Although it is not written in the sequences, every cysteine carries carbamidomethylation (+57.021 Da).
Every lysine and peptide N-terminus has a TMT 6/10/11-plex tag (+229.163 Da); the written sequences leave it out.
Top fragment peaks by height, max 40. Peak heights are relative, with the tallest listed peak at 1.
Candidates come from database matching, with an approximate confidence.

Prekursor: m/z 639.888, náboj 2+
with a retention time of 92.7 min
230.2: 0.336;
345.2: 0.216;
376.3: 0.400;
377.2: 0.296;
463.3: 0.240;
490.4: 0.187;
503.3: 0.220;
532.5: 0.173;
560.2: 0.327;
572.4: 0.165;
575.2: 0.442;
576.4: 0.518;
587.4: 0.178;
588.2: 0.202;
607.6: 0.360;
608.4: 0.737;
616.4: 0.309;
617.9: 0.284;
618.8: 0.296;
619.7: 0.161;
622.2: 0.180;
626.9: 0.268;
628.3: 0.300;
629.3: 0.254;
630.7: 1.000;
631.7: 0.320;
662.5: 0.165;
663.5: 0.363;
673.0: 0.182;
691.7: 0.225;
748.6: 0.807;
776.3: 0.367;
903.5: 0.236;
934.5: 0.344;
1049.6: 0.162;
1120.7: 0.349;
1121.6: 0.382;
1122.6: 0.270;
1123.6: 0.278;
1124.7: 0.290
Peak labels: 630.7 precursor-H2O^2 | 576.4 y3 | 376.3 y1 | 776.3 y5 | 663.5 y4 | 934.5 y7 | 616.4 b4 | 463.3 y2 | 903.5 b7 | 503.3 b3 | 345.2 b1
Putative peptide: DGTISLSK [firm]
Modifications: only the fixed ones
Elemental formula: C50[13C]8H101N11[15N]2O18
Share of listed intensity explained: 33%
Cleavages seen: 6 of 7
Observed mass: 1277.761 Da

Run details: Organism(s): Homo sapiens. The enzyme used for digestion was trypsin. Instrument = Orbitrap Fusion; fragmentation = CID. The fragment scans are low resolution (about ±0.5 m/z).